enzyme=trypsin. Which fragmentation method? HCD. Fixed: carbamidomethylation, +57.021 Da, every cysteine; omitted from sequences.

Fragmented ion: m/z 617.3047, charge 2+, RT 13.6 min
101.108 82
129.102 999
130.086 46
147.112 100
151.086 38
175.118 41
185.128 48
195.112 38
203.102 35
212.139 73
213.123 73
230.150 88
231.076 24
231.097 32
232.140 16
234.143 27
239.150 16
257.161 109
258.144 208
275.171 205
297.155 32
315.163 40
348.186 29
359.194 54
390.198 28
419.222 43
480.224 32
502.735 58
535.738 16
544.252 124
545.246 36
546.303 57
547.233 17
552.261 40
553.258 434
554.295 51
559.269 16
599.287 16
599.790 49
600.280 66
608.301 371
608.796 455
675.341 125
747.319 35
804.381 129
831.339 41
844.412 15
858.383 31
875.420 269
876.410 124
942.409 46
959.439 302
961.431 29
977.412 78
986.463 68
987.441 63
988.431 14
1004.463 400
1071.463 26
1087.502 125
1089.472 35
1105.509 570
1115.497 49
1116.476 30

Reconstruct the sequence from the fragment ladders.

With m/z 617.3047 and charge 2+, the precursor has a neutral mass of 1232.595 Da.

y ladder, starting at 19.018 for water plus a proton, read from the C-terminus:
y1 147.112: +128.094 = K
y2 275.171: +128.059 = Q
y3 390.198: +115.027 = D
y4 546.303: +156.105 = R
y5 675.341: +129.038 = E
y6 804.381: +129.040 = E
y7 875.420: +71.039 = A
y8 1004.463: +129.043 = E
y9 1105.509: +101.046 = T
Last y ion to whole peptide (MH+): 128.09 = K

Here is the b series, read from the N-terminus and starting from a proton (1.007):
b2 230.150: +229.143 = possibly K + T (order not shown)
b3 359.194: +129.044 = E
b5 559.269: +200.075 = possibly A + E (order not shown)
b7 844.412: +285.143 = possibly E + R, or V + W (order not shown)
b8 959.439: +115.027 = D
b9 1087.502: +128.063 = Q
Subtract the last b ion from the whole peptide (MH+, less water): 128.09 = K

So the match is KTEAEERDQK, and its mass works out to 1232.600 Da.

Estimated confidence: 0.99
Fragment matches:
- a1, 101.108
- y1-H2O, 129.102
- y1-NH3, 130.086
- y1, 147.112
- int(TE-CO), 203.102
- b2-H2O, 212.139
- b2-NH3, 213.123
- b2, 230.150
- int(TE), 231.097
- y2-H2O, 257.161
- y2-NH3, 258.144
- y2, 275.171
- b3, 359.194
- y3, 390.198
- b8^2, 480.224
- y8^2, 502.735
- b9-NH3^2, 535.738
- b9^2, 544.252
- y4, 546.303
- y9^2, 553.258
- b5, 559.269
- precursor-H2O^2, 608.301
- precursor-NH3^2, 608.796
- y5, 675.341
- y6, 804.381
- b7, 844.412
- y7, 875.420
- b8-NH3, 942.409
- b8, 959.439
- y8-NH3, 987.441
- y8, 1004.463
- b9, 1087.502
- y9, 1105.509